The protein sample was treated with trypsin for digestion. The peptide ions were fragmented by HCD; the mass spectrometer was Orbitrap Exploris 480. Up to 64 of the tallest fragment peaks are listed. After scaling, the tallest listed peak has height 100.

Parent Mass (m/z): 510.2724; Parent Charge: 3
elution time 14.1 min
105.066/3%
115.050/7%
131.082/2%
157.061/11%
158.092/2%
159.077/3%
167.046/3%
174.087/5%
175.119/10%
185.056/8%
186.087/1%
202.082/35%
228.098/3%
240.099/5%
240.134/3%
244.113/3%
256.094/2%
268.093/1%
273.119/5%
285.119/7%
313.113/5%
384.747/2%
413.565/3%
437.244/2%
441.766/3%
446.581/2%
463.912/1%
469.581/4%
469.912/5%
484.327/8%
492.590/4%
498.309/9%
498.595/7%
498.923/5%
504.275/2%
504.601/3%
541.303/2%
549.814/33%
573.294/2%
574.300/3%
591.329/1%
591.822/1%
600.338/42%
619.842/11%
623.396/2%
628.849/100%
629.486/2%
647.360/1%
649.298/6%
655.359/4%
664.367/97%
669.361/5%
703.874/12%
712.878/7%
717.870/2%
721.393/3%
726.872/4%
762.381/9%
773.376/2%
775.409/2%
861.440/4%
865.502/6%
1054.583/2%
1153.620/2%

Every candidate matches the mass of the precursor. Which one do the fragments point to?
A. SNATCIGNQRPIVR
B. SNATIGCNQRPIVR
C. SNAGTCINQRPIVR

(C)

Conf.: 99%
Fragment annotation: 628.849 y11++ | 664.367 y12++ | 600.338 y10++ | 202.082 b2 | 549.814 y9++ | 619.842 y11-H2O++ | 175.119 y1 | 498.309 y8++ | 185.056 b2-NH3 | 484.327 y4 | 712.878 y13-NH3++ | 865.502 y7-NH3 | 174.087 a2 | 273.119 b3 | 313.113 b4-NH3 | 655.359 y12-H2O++ | 721.393 y13++ | 441.766 y7++ | 159.077 int. GT | 504.601 p-NH3+++ | 158.092 y1-NH3 | 623.396 y5-NH3 | 256.094 b3-NH3 | 131.082 int. GT-CO | 384.747 y6++ | 541.303 y9-NH3++ | 186.087 int. NA | 591.822 y10-NH3++ | 591.329 y10-H2O++